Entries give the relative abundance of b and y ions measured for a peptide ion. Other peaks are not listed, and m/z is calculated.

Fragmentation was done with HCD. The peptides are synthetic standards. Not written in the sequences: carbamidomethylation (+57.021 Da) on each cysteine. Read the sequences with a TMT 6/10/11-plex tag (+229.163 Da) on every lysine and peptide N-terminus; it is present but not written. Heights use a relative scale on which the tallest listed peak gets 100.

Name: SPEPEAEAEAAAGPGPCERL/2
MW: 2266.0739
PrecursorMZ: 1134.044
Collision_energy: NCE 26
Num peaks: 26
288.203 11 y2
317.202 100 b1
543.298 90 b3
769.393 30 b5
828.403 24 y7
840.430 8 b6
862.899 14 y17++
885.425 38 y8
956.462 24 y9
969.473 21 b7
975.947 69 y19++
1027.499 17 y10
1040.510 11 b8
1068.497 21 b19++
1098.536 31 y11
1169.552 15 b9
1227.579 18 y12
1240.589 13 b10
1298.616 19 y13
1311.627 19 b11
1382.664 25 b12
1427.658 11 y14
1439.685 9 b13
1498.695 10 y15
1724.791 23 y17
1950.886 17 y19

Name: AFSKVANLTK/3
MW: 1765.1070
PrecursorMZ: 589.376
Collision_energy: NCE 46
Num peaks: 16
301.207 76 b1
376.276 100 y1
446.786 53 b4++
448.276 57 b2
477.323 71 y2
496.321 36 b5++
531.839 35 b6++
535.308 45 b3
588.861 65 b7++
590.407 34 y3
645.403 16 b8++
704.450 45 y4
775.488 76 y5
874.556 32 y6
892.566 17 b4
991.634 14 b5

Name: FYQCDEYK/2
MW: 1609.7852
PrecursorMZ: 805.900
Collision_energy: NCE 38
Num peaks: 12
376.276 58 y1
377.239 100 b1
539.339 47 y2
540.302 42 b2
668.382 79 y3
783.409 19 y4
828.391 8 b4
943.418 66 b5
1071.498 12 y6
1072.461 24 b6
1234.561 16 y7
1235.524 12 b7

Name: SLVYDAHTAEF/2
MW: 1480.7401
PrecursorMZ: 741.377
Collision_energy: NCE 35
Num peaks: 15
166.086 3 y1
295.129 2 y2
317.202 13 b1
430.286 24 b2
508.274 31 b7++
529.355 38 b3
558.798 33 b8++
594.317 7 b9++
604.273 4 y5
658.838 7 b10++
675.310 2 y6
692.418 11 b4
807.445 100 b5
878.482 83 b6
1015.541 2 b7

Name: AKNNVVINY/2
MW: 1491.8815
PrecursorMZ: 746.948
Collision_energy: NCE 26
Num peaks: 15
296.124 10 y2
301.207 1 b1
409.208 4 y3
443.779 8 b4++
493.313 40 b5++
542.848 100 b6++
599.390 93 b7++
656.411 59 b8++
658.465 1 b2
772.508 2 b3
886.551 3 b4
985.620 10 b5
1084.688 19 b6
1192.689 2 y8
1197.772 9 b7

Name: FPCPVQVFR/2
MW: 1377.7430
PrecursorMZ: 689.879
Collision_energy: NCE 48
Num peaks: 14
175.119 92 y1
322.187 24 y2
377.239 100 b1
421.256 14 y3
474.291 11 b2
549.314 13 y4
634.322 82 b3
648.383 6 y5
731.375 4 b4
745.436 30 y6
830.443 12 b5
905.466 7 y7
958.502 4 b6
1002.519 32 y8

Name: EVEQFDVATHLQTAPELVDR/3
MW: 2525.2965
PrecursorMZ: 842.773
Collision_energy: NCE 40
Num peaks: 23
175.119 49 y1
290.146 4 y2
359.213 24 b1
389.214 3 y3
458.281 25 b2
502.298 15 y4
587.324 40 b3
631.341 3 y5
693.349 5 b10++
715.382 48 b4
728.394 25 y6
799.431 15 y7
862.451 14 b5
900.479 24 y8
977.478 100 b6
1028.537 31 y9
1076.546 22 b7
1141.621 30 y10
1147.583 25 b8
1248.631 14 b9
1278.680 7 y11
1379.728 5 y12
1450.765 4 y13

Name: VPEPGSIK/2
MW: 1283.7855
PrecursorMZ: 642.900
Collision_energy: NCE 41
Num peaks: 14
329.239 71 b1
365.737 11 y5++
376.276 39 y1
426.291 2 b2
489.360 12 y2
555.334 13 b3
576.392 10 y3
633.413 13 y4
709.408 1 b5
730.466 100 y5
796.440 2 b6
859.509 6 y6
909.524 1 b7
956.561 50 y7